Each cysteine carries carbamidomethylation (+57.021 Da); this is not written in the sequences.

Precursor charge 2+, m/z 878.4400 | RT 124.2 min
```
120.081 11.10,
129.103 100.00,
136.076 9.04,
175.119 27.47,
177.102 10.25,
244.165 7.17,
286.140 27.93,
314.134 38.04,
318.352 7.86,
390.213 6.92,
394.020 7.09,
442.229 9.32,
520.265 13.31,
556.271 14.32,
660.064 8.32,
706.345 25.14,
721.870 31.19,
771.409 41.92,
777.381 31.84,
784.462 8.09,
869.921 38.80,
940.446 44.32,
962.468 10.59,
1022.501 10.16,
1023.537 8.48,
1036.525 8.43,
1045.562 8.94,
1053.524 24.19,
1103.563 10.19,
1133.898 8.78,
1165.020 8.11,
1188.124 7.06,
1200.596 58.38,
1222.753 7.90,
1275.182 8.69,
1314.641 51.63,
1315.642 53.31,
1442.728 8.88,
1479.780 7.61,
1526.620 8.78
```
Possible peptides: {"[+42.0106]-GDVKNFLYAWCGKR": "99%"}
Modifications: acetylation on the N-terminus | Theoretical neutral mass: 1754.8563 Da | Share of listed intensity explained: 70% | From protein: ATP-dependent RNA helicase A (DHX9, Q08211) | Residues: 2-15 | Organism: Homo sapiens | Observed mass: 1754.865 Da
Fragment ions: 120.08 is imm. F, 136.08 is imm. Y, 175.12 is y1, 286.14 is a3, 314.13 is b3, 390.21 is internal-KNF, 442.23 is b4, 520.27 is y4, 556.27 is b5, 706.35 is y5, 721.87 is y11²⁺, 771.41 is y12²⁺, 777.38 is y6, 869.92 is p-NH3²⁺, 940.45 is y7, 962.47 is b8-NH3, 1053.52 is y8, 1200.60 is y9, 1314.64 is y10, 1315.64 is y10+i, 1442.73 is y11

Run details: The sample originates from Homo sapiens. Experimental condition: strain: K562; material: nuclear fraction; extract: total protein; method: nanoLC-MS/MS Q Exactive Plus, data-dependent; fraction: unfractionated. Proteolytic enzyme: trypsin. Fragmentation method: HCD.